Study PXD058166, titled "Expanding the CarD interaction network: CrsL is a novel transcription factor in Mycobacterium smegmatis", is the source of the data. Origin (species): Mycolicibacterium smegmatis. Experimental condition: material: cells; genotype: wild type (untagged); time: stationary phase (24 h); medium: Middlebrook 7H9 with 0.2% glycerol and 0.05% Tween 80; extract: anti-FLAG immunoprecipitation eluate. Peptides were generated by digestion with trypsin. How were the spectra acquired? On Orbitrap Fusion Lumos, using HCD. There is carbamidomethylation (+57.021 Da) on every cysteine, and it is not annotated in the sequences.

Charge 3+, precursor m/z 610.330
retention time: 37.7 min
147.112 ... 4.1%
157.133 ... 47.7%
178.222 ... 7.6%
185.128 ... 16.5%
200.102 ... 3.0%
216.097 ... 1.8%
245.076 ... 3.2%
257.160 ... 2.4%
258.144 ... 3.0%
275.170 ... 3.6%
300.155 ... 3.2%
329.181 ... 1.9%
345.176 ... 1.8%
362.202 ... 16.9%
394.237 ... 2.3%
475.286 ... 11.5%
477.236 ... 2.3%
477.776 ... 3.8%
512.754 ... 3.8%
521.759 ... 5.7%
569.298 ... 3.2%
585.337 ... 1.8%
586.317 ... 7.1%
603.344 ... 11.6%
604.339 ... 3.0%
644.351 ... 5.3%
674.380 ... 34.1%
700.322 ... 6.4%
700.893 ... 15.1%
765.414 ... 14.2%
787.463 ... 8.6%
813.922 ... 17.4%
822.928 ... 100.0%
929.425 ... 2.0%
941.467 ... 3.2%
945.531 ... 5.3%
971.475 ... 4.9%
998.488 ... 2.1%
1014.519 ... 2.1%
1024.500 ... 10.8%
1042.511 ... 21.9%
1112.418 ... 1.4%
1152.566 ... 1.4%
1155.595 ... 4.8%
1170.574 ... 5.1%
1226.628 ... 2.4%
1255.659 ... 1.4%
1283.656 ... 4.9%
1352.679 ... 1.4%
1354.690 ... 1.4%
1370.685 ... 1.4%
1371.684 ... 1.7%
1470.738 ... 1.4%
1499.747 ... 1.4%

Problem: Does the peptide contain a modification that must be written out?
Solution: No modifications to list.

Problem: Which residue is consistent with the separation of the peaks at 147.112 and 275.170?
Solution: Here the gap is 128.058, a match for glutamine (Q) with its residue mass of 128.059.

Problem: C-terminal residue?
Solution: Lysine (K)

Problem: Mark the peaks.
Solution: 147.112: y1 +K, 275.170: y2 +Q, 362.202: y3 +S, 475.286: y4 +I, 603.344: y5 +Q, 674.380: y6 +A, 787.463: y7 +L, 394.237: y7^2, 945.531: y9 +GT, 644.351: y12^2 +RAD, 700.893: y13^2 +L, 765.414: y14^2 +E, 822.928: y15^2 +D, 185.128: b2 +AL, 300.155: b3 +D, 941.467: b9, 1042.511: b10 +T, 521.759: b10^2, 1155.595: b11 +L, 1226.628: b12 +A, 1354.690: b13 +Q, 257.160: y2-H2O, 258.144: y2-NH3, 345.176: y3-NH3, 585.337: y5-H2O, 586.317: y5-NH3, 329.181: y6-NH3^2, 813.922: y15-H2O^2, 1024.500: b10-H2O, 512.754: b10-H2O^2, 569.298: b11-H2O^2, 157.133: a2, 1014.519: a10, 200.102: internal-AQ, 216.097: internal-SQ, 245.076: internal-DE

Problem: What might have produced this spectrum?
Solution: ALDELRADGTLAQISQK
Probability correct: 99%

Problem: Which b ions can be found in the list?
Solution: b2, b3, b9, b10, b11, b12 and b13.

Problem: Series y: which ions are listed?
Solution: y1, y2, y3, y4, y5, y6, y7, y9, y12, y13, y14 and y15.

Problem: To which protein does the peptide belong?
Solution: ABC amino acid transporter, permease component (MSMEI_6142, I7GAJ0), residues 236 to 252 (other genes whose proteins hold it: 1).